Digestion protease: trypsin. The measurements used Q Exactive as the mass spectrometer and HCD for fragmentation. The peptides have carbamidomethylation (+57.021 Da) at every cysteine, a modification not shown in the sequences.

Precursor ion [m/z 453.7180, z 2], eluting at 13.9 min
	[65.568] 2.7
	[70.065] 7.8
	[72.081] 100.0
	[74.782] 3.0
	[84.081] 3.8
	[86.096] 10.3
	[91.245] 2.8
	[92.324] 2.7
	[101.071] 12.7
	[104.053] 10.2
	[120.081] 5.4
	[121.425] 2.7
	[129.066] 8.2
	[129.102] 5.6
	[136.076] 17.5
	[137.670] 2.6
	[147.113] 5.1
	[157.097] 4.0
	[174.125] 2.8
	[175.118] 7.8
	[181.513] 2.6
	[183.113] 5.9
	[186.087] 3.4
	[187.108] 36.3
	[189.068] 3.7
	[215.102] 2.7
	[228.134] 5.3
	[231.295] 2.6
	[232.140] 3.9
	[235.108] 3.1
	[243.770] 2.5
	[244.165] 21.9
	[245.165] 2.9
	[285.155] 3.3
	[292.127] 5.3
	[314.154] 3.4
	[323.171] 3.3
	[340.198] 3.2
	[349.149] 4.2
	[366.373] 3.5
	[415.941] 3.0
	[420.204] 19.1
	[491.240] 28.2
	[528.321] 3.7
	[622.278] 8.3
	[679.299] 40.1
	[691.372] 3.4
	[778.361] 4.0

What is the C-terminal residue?
R = arginine.

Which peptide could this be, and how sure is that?
GAVGMAGMGR - 0.99

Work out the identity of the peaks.
imm V	72.081
a2	101.071
imm M	104.053
b2	129.066
VG-CO internal	129.102
VG internal	157.097
y1	175.118
GM internal	189.068
b3	228.134
y2	232.140
b4	285.155
y4	420.204
y5	491.240
y6	622.278
y7	679.299
y8	778.361

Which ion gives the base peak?
The signal at m/z 72.081 is annotated imm V: the immonium ion of valine.

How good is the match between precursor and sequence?
The theoretical value, m/z 453.7178, yields a relative error of +0.3 ppm.